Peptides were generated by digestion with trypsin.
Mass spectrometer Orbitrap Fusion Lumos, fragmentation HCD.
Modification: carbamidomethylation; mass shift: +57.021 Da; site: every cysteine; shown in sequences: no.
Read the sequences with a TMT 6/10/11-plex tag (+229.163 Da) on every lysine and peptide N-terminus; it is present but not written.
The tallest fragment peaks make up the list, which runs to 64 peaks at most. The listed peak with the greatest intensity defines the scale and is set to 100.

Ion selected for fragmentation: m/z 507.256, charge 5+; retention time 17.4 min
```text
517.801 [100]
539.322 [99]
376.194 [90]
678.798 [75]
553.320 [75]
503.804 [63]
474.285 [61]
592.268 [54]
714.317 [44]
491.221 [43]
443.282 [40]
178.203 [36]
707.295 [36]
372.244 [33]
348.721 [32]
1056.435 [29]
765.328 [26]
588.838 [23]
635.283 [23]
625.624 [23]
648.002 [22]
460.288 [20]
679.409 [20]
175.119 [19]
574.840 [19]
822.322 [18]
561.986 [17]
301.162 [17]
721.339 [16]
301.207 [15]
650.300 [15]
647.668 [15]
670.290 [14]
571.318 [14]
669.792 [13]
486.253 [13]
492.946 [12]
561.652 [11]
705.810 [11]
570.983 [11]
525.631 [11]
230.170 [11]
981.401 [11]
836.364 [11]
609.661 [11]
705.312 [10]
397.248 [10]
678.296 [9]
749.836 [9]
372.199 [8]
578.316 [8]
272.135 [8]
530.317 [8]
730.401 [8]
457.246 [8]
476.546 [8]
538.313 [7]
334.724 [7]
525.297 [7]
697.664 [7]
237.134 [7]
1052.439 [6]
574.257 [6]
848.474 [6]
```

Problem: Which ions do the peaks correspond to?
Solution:
mz,ion
175.119,y1 +R
376.194,y3 +SN
491.221,y4 +D
592.268,y5 +T
707.295,y6 +D
822.322,y7 +D
1056.435,y9 +PH
635.283,y11^2 +GR
678.798,y12^2 +S
714.317,y13^2 +A
476.546,y13^3
749.836,y14^2 +A
301.207,b1 +A
372.244,b2 +A
443.282,b3 +A
348.721,b5^2 +PR
397.248,b6^2 +P
474.285,b8^2 +PG
517.801,b9^2 +S
553.320,b10^2 +A
588.838,b11^2 +A
492.946,b14^3 +SGR
525.297,b15^3 +P
570.983,b16^3 +H
647.668,b18^3 +DD
272.135,y2-NH3
574.257,y5-H2O
669.792,y12-H2O^2
670.290,y12-NH3^2
705.312,y13-H2O^2
705.810,y13-NH3^2
679.409,b5-NH3
730.401,b14-NH3^2
301.162,int. SGR
372.199,int. ASGR
230.170,whole tag
525.631,b15^3 M+1
571.318,b16^3 M+1
648.002,b18^3 M+1

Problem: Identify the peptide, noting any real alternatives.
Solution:
  AAAPRPPGSAASGRPHDDTDSNR | high

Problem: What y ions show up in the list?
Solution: y1, y3, y4, y5, y6, y7, y9, y11, y12, y13 and y14.